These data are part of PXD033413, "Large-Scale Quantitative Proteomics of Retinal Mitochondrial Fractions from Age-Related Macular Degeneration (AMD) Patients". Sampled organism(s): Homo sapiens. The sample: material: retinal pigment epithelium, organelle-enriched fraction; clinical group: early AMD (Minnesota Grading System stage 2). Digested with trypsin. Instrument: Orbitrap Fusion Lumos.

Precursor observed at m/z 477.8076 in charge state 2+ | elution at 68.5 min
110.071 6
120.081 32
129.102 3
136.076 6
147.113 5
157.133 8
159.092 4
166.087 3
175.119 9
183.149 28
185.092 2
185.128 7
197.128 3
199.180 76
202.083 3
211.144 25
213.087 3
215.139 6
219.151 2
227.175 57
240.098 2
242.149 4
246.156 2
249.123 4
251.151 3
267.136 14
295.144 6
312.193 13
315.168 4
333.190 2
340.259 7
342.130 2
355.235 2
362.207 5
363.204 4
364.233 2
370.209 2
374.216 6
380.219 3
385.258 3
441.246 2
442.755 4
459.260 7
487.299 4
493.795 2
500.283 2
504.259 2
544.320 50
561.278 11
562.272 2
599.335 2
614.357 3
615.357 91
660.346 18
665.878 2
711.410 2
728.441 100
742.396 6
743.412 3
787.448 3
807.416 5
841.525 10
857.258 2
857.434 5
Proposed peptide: LLIAGLQAR
Confidence: near certain
Modifications: none; Theoretical neutral mass: 953.6022 Da; Mass error: -1.6 ppm; Share of listed intensity explained: 61%; Bonds covered: 8 of 8; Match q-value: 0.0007; Taxon: Homo sapiens; Neutral mass: 953.601 Da; Cleavage: one end was not made by the enzyme
Identified fragments: 728.441 -> y7 | 615.357 -> y6 | 199.180 -> a2 | 227.175 -> b2 | 544.320 -> y5 | 841.525 -> y8 | 175.119 -> y1 | 157.133 -> internal IA-CO | 185.128 -> internal IA | 340.259 -> b3 | 374.216 -> y3 | 487.299 -> y4 | 242.149 -> internal LQ | 355.235 -> internal LIAG | 711.410 -> y7-NH3 | 246.156 -> y2 | 370.209 -> internal AGLQ